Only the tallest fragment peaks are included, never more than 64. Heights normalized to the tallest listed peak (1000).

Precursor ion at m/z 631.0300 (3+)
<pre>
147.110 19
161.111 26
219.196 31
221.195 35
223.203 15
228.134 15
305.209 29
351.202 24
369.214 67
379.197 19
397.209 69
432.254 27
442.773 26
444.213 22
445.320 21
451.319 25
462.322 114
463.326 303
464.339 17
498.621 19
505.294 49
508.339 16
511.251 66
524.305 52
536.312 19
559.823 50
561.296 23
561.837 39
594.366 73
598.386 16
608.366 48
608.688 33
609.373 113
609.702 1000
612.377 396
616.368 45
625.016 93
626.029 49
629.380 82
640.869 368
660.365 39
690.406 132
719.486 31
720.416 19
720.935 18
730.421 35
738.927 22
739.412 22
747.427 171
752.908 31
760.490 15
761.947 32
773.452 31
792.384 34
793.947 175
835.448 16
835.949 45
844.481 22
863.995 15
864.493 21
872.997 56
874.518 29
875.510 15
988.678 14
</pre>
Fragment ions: 432.254 y4; 561.296 y5 +E; 660.365 y6 +V; 773.452 y7 +I; 844.481 y8 +A; 720.416 y10++ +K(itraq8)Y; 442.773 b2++ +(itraq8)-M(ox)K(itraq8); 524.305 b3++ +Y; 559.823 b4++ +A; 616.368 b5++ +I; 730.421 b7++ +VE; 609.702 prec-CH4SO+++; 305.209 cleaved tag
Plausible peptides: {"(itraq8)-M(ox)K(itraq8)YAIVEISGR": 0.90}
Mods: an iTRAQ 8-plex tag on the N-terminus, oxidation on M1 and an iTRAQ 8-plex tag on K2 | Molecular formula: C70[13C]14H143N21[15N]2O23S | Calculated monoisotopic mass: 1890.0858 Da | Error: -9.3 ppm | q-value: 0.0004 | Protein match: Large ribosomal subunit protein bL21c (rpl21, A0T0G3) | Residues: 1-11 | Species: Phaeodactylum tricornutum | Measured neutral mass: 1890.068 Da | Residues the ladder does not order: I8-R11

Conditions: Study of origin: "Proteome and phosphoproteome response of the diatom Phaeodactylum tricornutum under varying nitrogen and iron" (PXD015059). Origin (species): Phaeodactylum tricornutum. The sample: material: cells. The peptides come from proteins digested with trypsin. Mass spectrometer used: LTQ Orbitrap Velos.